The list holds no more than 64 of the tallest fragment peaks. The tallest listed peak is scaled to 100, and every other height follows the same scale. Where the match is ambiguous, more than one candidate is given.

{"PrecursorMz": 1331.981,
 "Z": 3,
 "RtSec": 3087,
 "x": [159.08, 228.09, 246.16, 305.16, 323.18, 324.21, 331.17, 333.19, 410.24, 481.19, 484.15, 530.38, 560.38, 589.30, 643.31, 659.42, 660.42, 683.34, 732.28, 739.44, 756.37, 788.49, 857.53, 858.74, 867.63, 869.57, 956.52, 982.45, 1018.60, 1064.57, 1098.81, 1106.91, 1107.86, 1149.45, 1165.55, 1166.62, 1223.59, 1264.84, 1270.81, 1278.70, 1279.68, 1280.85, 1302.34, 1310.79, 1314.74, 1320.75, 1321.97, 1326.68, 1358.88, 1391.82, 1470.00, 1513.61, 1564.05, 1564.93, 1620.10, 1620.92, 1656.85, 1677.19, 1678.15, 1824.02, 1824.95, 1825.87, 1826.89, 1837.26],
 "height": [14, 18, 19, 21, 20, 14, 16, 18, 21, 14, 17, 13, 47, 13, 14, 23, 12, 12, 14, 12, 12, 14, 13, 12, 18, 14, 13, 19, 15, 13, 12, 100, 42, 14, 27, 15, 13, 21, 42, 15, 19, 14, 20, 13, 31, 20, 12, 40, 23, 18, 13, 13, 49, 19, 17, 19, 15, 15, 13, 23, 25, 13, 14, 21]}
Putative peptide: no reliable match
Precursor neutral mass: 3992.921 Da

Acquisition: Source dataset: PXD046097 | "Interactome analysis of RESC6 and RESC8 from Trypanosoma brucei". Sample origin: Trypanosoma brucei. Sample conditions: strain: procyclic form 29-13; material: mitochondrial extract; extract: streptavidin pulldown of biotinylated proteins; genotype: parental (no TurboID). Protease used: trypsin. Tandem mass spectra were obtained on Orbitrap Fusion Lumos by means of HCD fragmentation. Expect fragment mass errors of up to 0.5 m/z.